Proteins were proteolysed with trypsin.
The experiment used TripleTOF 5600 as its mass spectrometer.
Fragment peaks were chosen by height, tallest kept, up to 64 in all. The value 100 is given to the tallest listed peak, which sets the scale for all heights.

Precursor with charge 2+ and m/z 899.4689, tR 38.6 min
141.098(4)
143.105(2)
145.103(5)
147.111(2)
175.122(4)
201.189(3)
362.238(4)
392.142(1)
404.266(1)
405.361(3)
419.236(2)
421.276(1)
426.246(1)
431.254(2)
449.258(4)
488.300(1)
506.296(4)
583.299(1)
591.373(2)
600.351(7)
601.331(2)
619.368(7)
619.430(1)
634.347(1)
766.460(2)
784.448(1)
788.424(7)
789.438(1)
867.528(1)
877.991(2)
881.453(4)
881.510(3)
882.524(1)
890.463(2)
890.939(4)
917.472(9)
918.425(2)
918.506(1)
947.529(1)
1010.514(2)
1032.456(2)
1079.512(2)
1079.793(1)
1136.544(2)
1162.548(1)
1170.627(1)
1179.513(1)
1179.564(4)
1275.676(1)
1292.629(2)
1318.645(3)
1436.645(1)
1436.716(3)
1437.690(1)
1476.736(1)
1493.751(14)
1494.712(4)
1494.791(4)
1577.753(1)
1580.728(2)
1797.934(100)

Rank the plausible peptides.
* (itraq8)-GSGIFDESTPVQTR, probability 99%

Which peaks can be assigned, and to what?
1797.93 p; 917.47 y8; 600.35 y5; 619.37 b4; 788.42 y7; 506.30 b3; 1179.56 y10; 362.24 b1; 890.94 p-17^2+; 175.12 y1; 449.26 b2; 881.45 b6; 1436.72 y13; 1010.51 b7; 431.25 b2-18; 890.46 p-18^2+; 1292.63 y11; 1079.51 b8-18; 421.28 a2; 1162.55 y10-17

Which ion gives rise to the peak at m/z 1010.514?
The ion at m/z 1010.514 is b7, corresponding to the first 7 residues (GSGIFDE), charge 1+.

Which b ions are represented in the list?
b1, b2, b3, b4, b6 and b7.

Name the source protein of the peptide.
Jupiter microtubule associated homolog 2 (JPT2, Q9H910), residues 68 to 81.